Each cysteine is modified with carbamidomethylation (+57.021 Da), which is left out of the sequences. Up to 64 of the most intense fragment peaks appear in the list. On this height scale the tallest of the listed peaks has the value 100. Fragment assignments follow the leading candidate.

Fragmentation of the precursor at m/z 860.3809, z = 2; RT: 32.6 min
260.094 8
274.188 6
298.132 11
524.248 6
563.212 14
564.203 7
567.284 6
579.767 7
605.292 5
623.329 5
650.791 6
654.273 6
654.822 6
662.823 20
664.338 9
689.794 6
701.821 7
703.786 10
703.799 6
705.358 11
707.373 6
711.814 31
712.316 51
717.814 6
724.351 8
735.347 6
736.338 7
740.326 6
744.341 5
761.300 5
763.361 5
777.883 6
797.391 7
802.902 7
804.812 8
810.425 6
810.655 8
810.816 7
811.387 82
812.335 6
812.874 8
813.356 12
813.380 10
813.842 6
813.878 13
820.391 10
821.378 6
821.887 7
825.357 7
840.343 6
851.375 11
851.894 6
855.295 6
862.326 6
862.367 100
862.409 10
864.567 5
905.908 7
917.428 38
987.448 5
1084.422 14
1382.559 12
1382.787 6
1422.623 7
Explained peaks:
274.188 → y2
763.361 → y7
820.391 → y8
917.428 → y9
1084.422 → y10
1422.623 → y13
711.814 → y13(2+)
654.273 → y12-18(2+)
662.823 → y13-98(2+)
705.358 → b7-98
811.387 → prec-98(2+)
851.375 → prec-18(2+)
712.316 → y13(2+) M+1
Putative peptide: APEPQLS[+79.9663]PGSDASEVR - strong
Elemental formula: C68H111N20O30P
Precursor mass error: -2.3 ppm
Explained intensity: 39%
Bonds covered: 6 of 15
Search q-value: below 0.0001
Species: Homo sapiens

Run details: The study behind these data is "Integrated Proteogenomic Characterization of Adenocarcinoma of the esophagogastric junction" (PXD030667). Sample origin: Homo sapiens. For digestion, trypsin was used. What were the spectra measured on? autoflex.